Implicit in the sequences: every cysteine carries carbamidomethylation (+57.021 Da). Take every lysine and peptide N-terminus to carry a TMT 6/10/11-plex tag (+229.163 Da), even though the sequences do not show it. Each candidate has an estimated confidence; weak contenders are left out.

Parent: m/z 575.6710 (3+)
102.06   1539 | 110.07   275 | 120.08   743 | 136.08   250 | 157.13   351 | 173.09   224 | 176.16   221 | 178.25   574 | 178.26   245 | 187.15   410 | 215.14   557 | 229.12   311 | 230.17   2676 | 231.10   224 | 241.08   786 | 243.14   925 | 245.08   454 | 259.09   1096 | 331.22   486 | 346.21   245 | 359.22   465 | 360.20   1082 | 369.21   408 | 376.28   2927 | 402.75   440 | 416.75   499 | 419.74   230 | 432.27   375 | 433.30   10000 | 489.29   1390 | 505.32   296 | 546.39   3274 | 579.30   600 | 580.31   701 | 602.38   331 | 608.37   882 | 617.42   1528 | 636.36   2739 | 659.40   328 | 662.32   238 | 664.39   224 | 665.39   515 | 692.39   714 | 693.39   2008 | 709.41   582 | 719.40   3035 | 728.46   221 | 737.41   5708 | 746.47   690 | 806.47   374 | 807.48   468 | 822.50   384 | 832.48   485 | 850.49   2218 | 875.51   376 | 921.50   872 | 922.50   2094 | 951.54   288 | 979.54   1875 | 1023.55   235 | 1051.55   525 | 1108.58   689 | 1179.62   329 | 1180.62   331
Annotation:
* 376.28 = y1
* 433.30 = y2
* 546.39 = y3
* 617.42 = y4
* 746.47 = y5
* 875.51 = y6
* 331.22 = b1
* 432.27 = b2
* 489.29 = b3
* 636.36 = b4
* 737.41 = b5
* 850.49 = b6
* 979.54 = b7
* 1108.58 = b8
* 1179.62 = b9
* 728.46 = y5-H2O
* 719.40 = b5-H2O
* 832.48 = b6-H2O
* 608.37 = a4
* 709.41 = a5
* 822.50 = a6
* 951.54 = a7
* 187.15 = int. TL-CO
* 215.14 = int. TL
* 231.10 = int. EE-CO
* 241.08 = int. EE-H2O
* 243.14 = int. LE
* 259.09 = int. EE
* 102.06 = imm E
* 120.08 = imm F
* 230.17 = intact tag
* 1180.62 = b9 M+1
Candidates, best first:
* TTGFTLEEALGK, probability 0.99
Mods: only the fixed ones; Elemental formula: C72[13C]8H131N15[15N]2O24; Monoisotopic mass: 1723.9762 Da; Mass error: +8.7 ppm; From protein: Putative PAS/PAC sensor protein (Dhaf_4433, B8FVN6); Residues: 59-70

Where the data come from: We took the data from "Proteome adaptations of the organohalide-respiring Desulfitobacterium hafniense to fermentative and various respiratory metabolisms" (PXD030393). The sample material stems from Desulfitobacterium hafniense DCB-2. Desulfitobacterium hafniense strain DCB-2 was grown in six conditions (pyruvate fermentation and five respiratory combinations of electron donors: pyruvate, lactate, H2; and acceptors: fumarate, the organohalide 3-chloro-4-hydroxyphenylacetate) to identify proteins linked to each energy metabolism. Triplicate cultures (18 samples) were split over two TMT10plex sets with a pooled bridge channel, each set fractionated into 12 OFF-Gel fractions. Sample details: strain: DCB-2; material: cells; extract: OFF-Gel peptide fraction; fraction: 02. The protease here was trypsin. Instrument: Orbitrap Fusion Lumos; fragmentation: HCD.